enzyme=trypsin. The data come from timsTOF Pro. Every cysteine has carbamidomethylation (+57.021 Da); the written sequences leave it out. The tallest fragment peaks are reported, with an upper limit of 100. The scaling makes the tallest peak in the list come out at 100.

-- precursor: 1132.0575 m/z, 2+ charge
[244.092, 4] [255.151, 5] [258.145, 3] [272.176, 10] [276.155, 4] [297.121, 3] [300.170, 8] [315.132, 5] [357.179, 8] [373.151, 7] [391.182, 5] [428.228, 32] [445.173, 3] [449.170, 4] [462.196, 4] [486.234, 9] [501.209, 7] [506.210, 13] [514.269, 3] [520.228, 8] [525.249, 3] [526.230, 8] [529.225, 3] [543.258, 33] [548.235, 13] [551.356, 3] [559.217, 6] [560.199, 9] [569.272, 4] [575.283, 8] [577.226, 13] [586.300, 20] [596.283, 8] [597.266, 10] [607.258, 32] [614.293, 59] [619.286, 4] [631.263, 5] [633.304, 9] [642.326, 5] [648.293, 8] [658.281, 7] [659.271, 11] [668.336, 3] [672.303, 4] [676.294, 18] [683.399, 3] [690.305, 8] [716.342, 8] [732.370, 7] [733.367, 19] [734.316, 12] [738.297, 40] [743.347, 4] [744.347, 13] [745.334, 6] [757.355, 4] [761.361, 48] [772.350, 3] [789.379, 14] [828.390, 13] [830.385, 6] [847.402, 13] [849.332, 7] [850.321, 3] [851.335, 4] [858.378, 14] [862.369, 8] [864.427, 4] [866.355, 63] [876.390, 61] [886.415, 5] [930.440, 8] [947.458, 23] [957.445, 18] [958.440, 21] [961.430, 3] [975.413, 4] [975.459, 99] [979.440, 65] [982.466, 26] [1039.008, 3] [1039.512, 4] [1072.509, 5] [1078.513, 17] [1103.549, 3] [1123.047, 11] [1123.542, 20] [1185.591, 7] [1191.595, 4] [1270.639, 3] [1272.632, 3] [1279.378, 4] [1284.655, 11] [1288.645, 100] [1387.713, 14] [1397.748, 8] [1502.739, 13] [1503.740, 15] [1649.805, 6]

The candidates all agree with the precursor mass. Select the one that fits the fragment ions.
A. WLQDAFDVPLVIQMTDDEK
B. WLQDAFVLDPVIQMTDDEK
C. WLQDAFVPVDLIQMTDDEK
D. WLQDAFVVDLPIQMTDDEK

A = WLQDAFDVPLVIQMTDDEK. b and y ions matched in the spectrum: 26 for A, 20 for B, 18 for C and 18 for D.

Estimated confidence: 0.99
Peak annotations:
1288.65	y11
975.46	b8
979.44	y8
866.36	y7
876.39	b7
614.29	b5
761.36	b6
738.30	y6
543.26	b4
607.26	y5
428.23	b3
982.47	y17++
947.46	a8
958.44	b8-NH3
586.30	a5
1123.54	precursor-NH3++
733.37	a6
957.45	b8-H2O
1078.51	y9
1503.74	y13 isotope
1387.71	y12
858.38	b7-H2O
1502.74	y13
506.21	y4
1284.66	b11
1123.05	precursor-H2O++
272.18	a2
597.27	b5-NH3
300.17	b2
526.23	b4-NH3
357.18	int. LQD
1397.75	b12
596.28	b5-H2O
849.33	y7-NH3
1185.59	b10
1649.81	y14
391.18	y3
315.13	int. QDA
1072.51	b9
743.35	b6-H2O
462.20	int. QDAF
1039.51	y18++ isotope
244.09	int. QD
276.16	y2
1191.60	y10
551.36	int. PLVIQ
258.15	y2-H2O
961.43	y8-H2O
525.25	b4-H2O
1039.01	y18++
1270.64	y11-H2O